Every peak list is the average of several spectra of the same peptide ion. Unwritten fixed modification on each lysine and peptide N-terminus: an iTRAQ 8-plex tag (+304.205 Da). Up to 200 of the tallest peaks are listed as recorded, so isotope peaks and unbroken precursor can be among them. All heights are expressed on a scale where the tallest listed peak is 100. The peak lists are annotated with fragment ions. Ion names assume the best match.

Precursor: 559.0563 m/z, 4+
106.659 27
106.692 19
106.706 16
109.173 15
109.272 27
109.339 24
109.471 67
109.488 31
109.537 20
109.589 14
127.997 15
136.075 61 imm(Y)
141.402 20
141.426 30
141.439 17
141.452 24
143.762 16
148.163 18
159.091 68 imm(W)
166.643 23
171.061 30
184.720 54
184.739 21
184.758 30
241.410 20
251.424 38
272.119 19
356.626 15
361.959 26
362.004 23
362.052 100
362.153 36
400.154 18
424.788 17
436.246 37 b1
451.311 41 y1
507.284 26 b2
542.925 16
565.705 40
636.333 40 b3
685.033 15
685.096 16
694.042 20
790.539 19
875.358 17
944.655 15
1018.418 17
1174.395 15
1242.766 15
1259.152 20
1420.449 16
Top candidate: MAEYAEELWELLK (very likely)
PTMs: only the fixed ones; Monoisotopic mass: 2232.1962 Da; Cleavages seen: 4 of 12; Source protein: Ferredoxin--NADP reductase, leaf isozyme 1, chloroplastic (LFNR1, Q9FKW6); Location: 297-309; Species: Arabidopsis thaliana

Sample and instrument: Species sampled: Arabidopsis thaliana. Fragmented using HCD.